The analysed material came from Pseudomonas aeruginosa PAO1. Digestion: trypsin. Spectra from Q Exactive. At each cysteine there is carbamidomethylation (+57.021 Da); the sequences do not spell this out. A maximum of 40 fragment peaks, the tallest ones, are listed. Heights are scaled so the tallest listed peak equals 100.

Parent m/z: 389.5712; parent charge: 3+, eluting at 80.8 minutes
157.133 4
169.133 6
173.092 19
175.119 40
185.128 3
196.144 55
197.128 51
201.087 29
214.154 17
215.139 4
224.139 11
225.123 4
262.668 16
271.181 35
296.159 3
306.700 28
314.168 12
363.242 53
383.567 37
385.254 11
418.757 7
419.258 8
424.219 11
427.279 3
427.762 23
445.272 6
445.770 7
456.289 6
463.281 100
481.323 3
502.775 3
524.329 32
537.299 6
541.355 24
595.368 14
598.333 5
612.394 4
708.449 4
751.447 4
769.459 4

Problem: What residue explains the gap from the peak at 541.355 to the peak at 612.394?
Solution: The peaks are 71.039 apart, matching alanine (A) with residue mass 71.037.

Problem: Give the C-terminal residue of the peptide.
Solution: Arginine, symbol R.

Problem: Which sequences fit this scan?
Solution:
1) QIAELAPLRR - 99%

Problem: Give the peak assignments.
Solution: 157.133 -> IA-CO internal | 173.092 -> AE-CO internal | 175.119 -> y1 | 185.128 -> IA internal | 201.087 -> AE internal | 214.154 -> a2 | 224.139 -> b2-H2O | 225.123 -> b2-NH3 | 262.668 -> y4-NH3++ | 271.181 -> y4++ | 296.159 -> b3-NH3 | 306.700 -> y5++ | 314.168 -> IAE internal | 363.242 -> y6++ | 383.567 -> p-H2O+++ | 418.757 -> y7-H2O++ | 419.258 -> y7-H2O++ isotope | 424.219 -> b4-H2O | 427.279 -> y3-NH3 | 427.762 -> y7++ | 463.281 -> y8++ | 524.329 -> y4-NH3 | 537.299 -> b5-H2O | 541.355 -> y4 | 595.368 -> y5-NH3 | 612.394 -> y5 | 708.449 -> y6-NH3

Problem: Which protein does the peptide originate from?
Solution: Fimbrial assembly protein PilQ (pilQ, P34750), residues 370 to 379.

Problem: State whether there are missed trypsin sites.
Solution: Cleavage was missed after R9, for a total of 1.